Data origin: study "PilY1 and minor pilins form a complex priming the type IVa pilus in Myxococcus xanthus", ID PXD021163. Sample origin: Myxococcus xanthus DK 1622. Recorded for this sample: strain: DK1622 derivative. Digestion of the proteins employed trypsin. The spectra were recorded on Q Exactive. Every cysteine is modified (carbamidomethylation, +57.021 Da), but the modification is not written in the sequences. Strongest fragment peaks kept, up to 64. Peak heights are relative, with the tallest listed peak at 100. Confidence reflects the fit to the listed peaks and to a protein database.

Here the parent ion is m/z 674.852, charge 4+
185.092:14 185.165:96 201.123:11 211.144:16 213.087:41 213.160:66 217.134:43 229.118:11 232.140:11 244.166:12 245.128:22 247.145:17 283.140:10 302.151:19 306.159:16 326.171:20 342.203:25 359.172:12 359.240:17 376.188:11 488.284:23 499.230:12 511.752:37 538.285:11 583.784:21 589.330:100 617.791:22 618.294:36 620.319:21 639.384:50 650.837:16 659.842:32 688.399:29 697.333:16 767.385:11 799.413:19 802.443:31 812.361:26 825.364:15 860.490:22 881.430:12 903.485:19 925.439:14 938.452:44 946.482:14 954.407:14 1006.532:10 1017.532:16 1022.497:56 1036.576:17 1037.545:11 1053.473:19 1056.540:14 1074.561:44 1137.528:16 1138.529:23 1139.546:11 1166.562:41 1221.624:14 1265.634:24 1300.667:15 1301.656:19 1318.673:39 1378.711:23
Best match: LVEVATQHGACVIPFGGGTNVTEALR
Probability: 0.99
Competing matches: none
Chemical formula: C117H190N34O37S
Bonds covered: 15 of 25
Protein: Oxidase, FAD binding (MXAN_1676, Q1DBP5)
Protein positions: 180-205
Organism: Myxococcus xanthus
Observed mass: 2695.379 Da
Order taken from the database: L1-V2, V4-A10, A24-R26
Peak labels: y5 = 589.330 | a2 = 185.165 | b2 = 213.160 | y11 = 1074.561 | PF-CO internal = 217.134 | b11 = 1166.562 | y13 = 1318.673 | y13^2 = 659.842 | y7 = 802.443 | y6 = 688.399 | b3 = 342.203 | b12 = 1265.634 | y4 = 488.284 | b13 = 1378.711 | PF internal = 245.128 | b11^2 = 583.784 | y8 = 903.485 | y13-NH3 = 1301.656 | PFG internal = 302.151 | y3 = 359.240 | y13-H2O^2 = 650.837 | IP internal = 211.144 | y10 = 1017.532 | y13-H2O = 1300.667 | y12 = 1221.624 | y11-H2O = 1056.540 | PFGG internal = 359.172 | VE internal = 229.118 | VT internal = 201.123 | b10 = 1006.532